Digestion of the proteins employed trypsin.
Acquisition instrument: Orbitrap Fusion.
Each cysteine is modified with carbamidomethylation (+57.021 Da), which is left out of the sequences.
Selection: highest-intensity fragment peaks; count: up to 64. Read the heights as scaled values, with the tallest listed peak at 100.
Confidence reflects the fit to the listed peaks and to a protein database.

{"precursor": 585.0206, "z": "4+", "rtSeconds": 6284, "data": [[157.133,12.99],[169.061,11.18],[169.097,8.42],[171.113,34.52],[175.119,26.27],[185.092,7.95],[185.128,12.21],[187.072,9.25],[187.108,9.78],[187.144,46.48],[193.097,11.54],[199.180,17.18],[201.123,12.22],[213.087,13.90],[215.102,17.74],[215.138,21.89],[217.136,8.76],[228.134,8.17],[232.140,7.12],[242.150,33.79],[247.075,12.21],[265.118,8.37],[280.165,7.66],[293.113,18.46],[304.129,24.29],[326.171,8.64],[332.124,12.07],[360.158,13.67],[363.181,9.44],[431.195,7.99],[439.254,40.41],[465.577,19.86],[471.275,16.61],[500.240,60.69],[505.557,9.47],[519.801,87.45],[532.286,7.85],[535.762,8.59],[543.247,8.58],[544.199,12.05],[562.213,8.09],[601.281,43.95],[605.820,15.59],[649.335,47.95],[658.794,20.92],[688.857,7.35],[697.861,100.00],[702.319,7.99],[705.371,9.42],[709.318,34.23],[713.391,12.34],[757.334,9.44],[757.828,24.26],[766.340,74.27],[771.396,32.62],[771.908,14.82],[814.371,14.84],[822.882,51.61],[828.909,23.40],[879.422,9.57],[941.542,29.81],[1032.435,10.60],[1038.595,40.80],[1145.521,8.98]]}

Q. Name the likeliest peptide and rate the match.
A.
1. EGYETLLNTDMGRELDHMGR | high

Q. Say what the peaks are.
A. 169.061 is b2-H2O, 175.119 is y1, 187.072 is b2, 232.140 is y2, 332.124 is b3-H2O, 363.181 is y3, 500.240 is y4, 535.762 is y9^2, 562.213 is b5-H2O, 601.281 is y10^2, 658.794 is y11^2, 709.318 is y12^2, 757.334 is y13-H2O^2, 757.828 is y13-NH3^2, 766.340 is y13^2, 814.371 is y14-NH3^2, 822.882 is y14^2, 879.422 is y15^2

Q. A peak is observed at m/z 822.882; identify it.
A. Ion y14^2 is the peak at m/z 822.882: the last 14 residues (LNTDMGRELDHMGR), charge 2+.

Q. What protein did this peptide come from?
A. Xylose isomerase (xylA, Q5LV46, Ruegeria pomeroyi), residues 191 to 210.

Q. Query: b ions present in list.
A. b2.

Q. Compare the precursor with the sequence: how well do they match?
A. m/z calculated: 585.0204. Resulting error: +0.3 ppm.